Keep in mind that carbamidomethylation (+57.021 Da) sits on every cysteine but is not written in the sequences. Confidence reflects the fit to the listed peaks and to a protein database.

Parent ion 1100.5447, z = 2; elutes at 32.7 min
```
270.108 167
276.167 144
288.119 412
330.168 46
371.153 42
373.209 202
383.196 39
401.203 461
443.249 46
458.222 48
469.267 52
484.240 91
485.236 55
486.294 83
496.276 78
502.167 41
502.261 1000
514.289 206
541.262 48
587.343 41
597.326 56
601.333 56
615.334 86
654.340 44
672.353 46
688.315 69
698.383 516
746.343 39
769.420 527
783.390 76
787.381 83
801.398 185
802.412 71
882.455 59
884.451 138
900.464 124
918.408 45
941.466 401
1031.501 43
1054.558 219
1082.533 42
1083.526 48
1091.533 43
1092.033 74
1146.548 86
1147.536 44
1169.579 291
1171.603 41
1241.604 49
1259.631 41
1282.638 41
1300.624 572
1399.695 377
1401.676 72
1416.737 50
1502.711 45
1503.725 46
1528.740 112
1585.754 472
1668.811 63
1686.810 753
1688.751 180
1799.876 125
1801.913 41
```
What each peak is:
276.17 → y(2) +TR
502.26 → y(4) +PE
601.33 → y(5) +V
698.38 → y(6) +P
769.42 → y(7) +A
884.45 → y(8) +D
941.47 → y(9) +G
1054.56 → y(10) +L
1169.58 → y(11) +D
1300.62 → y(12) +M
1399.70 → y(13) +V
1528.74 → y(14) +E
1585.75 → y(15) +G
1686.81 → y(16) +T
1799.88 → y(17) +I
288.12 → b(3) +ATD
401.20 → b(4) +L
514.29 → b(5) +I
615.33 → b(6) +T
672.35 → b(7) +G
801.40 → b(8) +E
900.46 → b(9) +V
1031.50 → b(10) +M
1146.55 → b(11) +D
1259.63 → b(12) +L
1502.71 → b(15) +GDA
485.24 → y(4)-NH3
1668.81 → y(16)-H2O
270.11 → b(3)-H2O
383.20 → b(4)-H2O
496.28 → b(5)-H2O
597.33 → b(6)-H2O
654.34 → b(7)-H2O
783.39 → b(8)-H2O
882.46 → b(9)-H2O
1241.60 → b(12)-H2O
373.21 → a(4)
486.29 → a(5)
587.34 → a(6)
1091.53 → precursor-H2O++
1092.03 → precursor-NH3++
330.17 → TDL internal
443.25 → TDLI internal
1503.73 → b(15) 13C
Plausible peptides:
#1 ATDLITGEVMDLGDAPVPETR: very strong
Modified residues: none
Chemical formula: C93H154N24O35S
Precursor error: +0.9 ppm
Intensity explained: 88%
Bond coverage: 16 of 20
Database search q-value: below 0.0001
From protein: Tetratricopeptide repeat protein (MXAN_1423, Q1DCE3)
Protein positions: 1100-1120
Taxon: Myxococcus xanthus
Precursor neutral mass: 2199.075 Da
Stretches of unproven order: A1-D3, P18-E19, T20-R21

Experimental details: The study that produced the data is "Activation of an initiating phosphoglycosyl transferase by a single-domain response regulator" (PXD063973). The sample material stems from Myxococcus xanthus DK 1622. Sample details: strain: DK1622 background; material: cells. Proteins were cut into peptides with trypsin. Instrument = Orbitrap Exploris 480; fragmentation = HCD.